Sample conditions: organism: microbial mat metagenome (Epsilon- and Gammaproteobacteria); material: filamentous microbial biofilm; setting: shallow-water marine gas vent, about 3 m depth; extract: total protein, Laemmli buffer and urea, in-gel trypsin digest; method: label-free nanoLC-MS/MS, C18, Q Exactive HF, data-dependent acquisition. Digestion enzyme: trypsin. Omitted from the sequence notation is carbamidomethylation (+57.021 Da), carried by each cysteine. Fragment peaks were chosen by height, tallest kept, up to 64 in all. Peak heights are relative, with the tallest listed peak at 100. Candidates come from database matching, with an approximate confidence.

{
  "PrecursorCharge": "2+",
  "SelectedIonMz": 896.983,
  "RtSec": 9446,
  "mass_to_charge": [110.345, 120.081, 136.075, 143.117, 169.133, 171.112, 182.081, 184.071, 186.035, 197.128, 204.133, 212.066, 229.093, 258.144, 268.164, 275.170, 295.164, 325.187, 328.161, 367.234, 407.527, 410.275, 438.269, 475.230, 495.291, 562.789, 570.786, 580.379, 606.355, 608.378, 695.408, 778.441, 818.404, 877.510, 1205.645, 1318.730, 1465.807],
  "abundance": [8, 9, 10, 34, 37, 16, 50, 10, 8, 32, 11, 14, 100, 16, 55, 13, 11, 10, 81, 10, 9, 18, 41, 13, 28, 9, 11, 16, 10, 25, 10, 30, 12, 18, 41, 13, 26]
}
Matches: no reliable match